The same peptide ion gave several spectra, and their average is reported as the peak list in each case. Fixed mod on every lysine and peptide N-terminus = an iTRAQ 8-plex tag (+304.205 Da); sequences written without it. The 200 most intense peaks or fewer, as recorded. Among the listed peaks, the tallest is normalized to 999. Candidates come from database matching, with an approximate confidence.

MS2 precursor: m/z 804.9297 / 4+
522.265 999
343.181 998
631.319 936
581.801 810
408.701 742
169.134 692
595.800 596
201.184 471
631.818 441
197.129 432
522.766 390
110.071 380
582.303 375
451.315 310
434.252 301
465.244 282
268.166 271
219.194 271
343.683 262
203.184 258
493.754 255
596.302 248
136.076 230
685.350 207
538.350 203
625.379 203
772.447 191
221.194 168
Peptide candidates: {"EHNMLGGFAFIGEGIPVATGAAFSSK": "probable"}
Monoisotopic mass: 3215.6899 Da
Explained intensity: 78%
Order taken from the database: H2-N3, F10-A22
Assignments: b7^2+ 522.265, b3^2+ 343.181, b9^2+ 631.319, b4^2+ 408.701, internal PV-28 169.134, b8^2+ 595.800, b9^2+ isotope 631.818, internal PV 197.129, b7^2+ isotope 522.766, H immonium 110.071, y1 451.315, b1 434.252, b5^2+ 465.244, internal GIP 268.166, b3^2+ isotope 343.683, b6^2+ 493.754, b8^2+ isotope 596.302, b3 685.350, y2 538.350, y3 625.379, y4 772.447

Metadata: This one is from Arabidopsis thaliana. Dissociation method: HCD.